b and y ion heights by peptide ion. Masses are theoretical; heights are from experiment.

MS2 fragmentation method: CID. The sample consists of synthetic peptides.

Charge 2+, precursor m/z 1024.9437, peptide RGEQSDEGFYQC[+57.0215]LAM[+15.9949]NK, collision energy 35
343.172 : 5 = b3
408.191 : 7 = y3
471.231 : 5 = b4
479.228 : 13 = y4
558.263 : 6 = b5
592.312 : 5 = y5
649.276 : 1 = b11 2+
673.290 : 100 = b6
688.802 : 12 = y11 2+
729.291 : 13 = b12 2+
752.343 : 17 = y6
785.833 : 4 = b13 2+
802.333 : 41 = b7
821.352 : 8 = b14 2+
853.861 : 2 = y14 2+
859.354 : 11 = b8
880.402 : 8 = y7
894.869 : 2 = b15 2+
918.382 : 2 = y15 2+
951.891 : 8 = b16 2+
1006.422 : 43 = b9
1043.465 : 10 = y8
1169.486 : 41 = b10
1190.533 : 4 = y9
1247.555 : 24 = y10
1297.544 : 52 = b11
1376.597 : 53 = y11
1457.575 : 23 = b12
1491.624 : 3 = y12
1570.659 : 46 = b13
1578.656 : 2 = y13
1641.696 : 49 = b14
1706.715 : 3 = y14
1788.732 : 13 = b15
1835.757 : 1 = y15
1892.779 : 1 = y16
1902.775 : 2 = b16

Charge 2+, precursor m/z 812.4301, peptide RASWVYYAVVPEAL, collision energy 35
429.234 : 68 = y4
499.248 : 2 = b8 2+
501.257 : 1 = b4
528.303 : 26 = y5
548.782 : 5 = b9 2+
598.317 : 4 = b10 2+
600.325 : 4 = b5
627.371 : 3 = y6
646.843 : 7 = b11 2+
698.408 : 6 = y7
711.364 : 3 = b12 2+
746.883 : 17 = b13 2+
763.389 : 7 = b6
861.472 : 3 = y8
926.452 : 6 = b7
997.489 : 7 = b8
1024.535 : 3 = y9
1096.557 : 30 = b9
1123.603 : 1 = y10
1195.626 : 100 = b10
1292.679 : 1 = b11

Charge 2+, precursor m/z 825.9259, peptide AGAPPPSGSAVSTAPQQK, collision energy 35
500.283 : 6 = y4
571.320 : 1 = y5
677.852 : 3 = y14 2+
726.378 : 100 = y15 2+
759.400 : 4 = y7
761.897 : 6 = y16 2+
793.384 : 1 = b10
892.452 : 3 = b11
1073.559 : 2 = y11
1080.532 : 1 = b13
1151.569 : 6 = b14
1257.643 : 2 = y13
1354.696 : 5 = y14

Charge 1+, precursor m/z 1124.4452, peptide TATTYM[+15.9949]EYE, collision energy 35
440.166 : 18 = y3
587.202 : 39 = y4
685.286 : 14 = b6
750.265 : 39 = y5
814.329 : 41 = b7
851.313 : 25 = y6
952.360 : 67 = y7
977.392 : 100 = b8
1023.398 : 2 = y8

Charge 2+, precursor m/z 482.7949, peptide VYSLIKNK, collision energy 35
261.156 : 10 = y2
263.139 : 26 = b2
350.171 : 10 = b3
351.729 : 21 = y6 2+
352.721 : 3 = b6 2+
389.251 : 14 = y3
409.742 : 6 = b7 2+
433.261 : 40 = y7 2+
463.255 : 9 = b4
502.335 : 17 = y4
576.339 : 6 = b5
615.419 : 17 = y5
702.451 : 100 = y6
704.434 : 7 = b6
818.477 : 7 = b7
865.514 : 7 = y7

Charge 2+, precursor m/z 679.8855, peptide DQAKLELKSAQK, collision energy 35
244.093 : 18 = b2
275.171 : 4 = y2
315.130 : 8 = b3
343.179 : 2 = b6 2+
346.208 : 6 = y3
433.241 : 37 = y4
443.225 : 8 = b4
458.777 : 6 = y8 2+
463.769 : 6 = b8 2+
522.824 : 22 = y9 2+
542.803 : 6 = b10 2+
556.309 : 24 = b5
558.343 : 39 = y10 2+
561.336 : 27 = y5
606.833 : 29 = b11 2+
622.372 : 100 = y11 2+
674.420 : 8 = y6
685.352 : 6 = b6
798.436 : 31 = b7
803.462 : 37 = y7
916.546 : 65 = y8
926.531 : 18 = b8
1013.563 : 4 = b9
1044.641 : 12 = y9
1084.600 : 14 = b10
1115.678 : 12 = y10
1212.658 : 16 = b11